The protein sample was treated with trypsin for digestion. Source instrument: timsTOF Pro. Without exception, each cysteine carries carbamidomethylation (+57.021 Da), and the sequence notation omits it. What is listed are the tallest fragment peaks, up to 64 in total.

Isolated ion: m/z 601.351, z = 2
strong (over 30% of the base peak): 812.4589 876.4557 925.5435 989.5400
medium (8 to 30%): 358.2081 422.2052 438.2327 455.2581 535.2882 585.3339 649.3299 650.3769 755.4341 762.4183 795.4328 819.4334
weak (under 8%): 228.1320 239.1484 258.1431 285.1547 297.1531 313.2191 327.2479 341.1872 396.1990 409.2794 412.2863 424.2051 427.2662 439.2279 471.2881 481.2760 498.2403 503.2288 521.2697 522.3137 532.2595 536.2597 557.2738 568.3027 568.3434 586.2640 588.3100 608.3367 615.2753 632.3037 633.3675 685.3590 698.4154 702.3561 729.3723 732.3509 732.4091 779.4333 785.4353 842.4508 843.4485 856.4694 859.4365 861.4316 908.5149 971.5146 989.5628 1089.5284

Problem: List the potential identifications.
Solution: VILGGLNLM[Oxidation]QK
Estimated probability: 99%

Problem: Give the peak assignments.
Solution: int(LN) 228.13, y(2)-NH3 258.14, int(GLN) 285.15, y(3)-CH4SO 358.21, y(3) 422.21, y(4)-CH4SO 471.29, int(NLM[Oxidation]Q) 503.23, y(4) 535.29, y(5)-CH4SO 585.33, y(5)-NH3 632.30, y(5) 649.33, y(6)-CH4SO 698.42, y(7)-CH4SO 755.43, y(6) 762.42, y(8)-CH4SO 812.46, y(7) 819.43, y(8)-NH3 859.44, y(8) 876.46, y(9)-CH4SO 925.54, y(9) 989.54

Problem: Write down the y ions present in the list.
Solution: y3, y4, y5, y6, y7, y8 and y9.

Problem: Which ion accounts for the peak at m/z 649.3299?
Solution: The ion observed at m/z 649.3299 is y(5). It represents the last 5 residues (NLMQK), charge 1+.

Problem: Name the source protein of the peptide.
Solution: trypsin (A0A8C2FK43, Cyprinus carpio), residues 436 to 446 (other genes whose proteins hold it: 10).

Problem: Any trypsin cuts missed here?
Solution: It has none.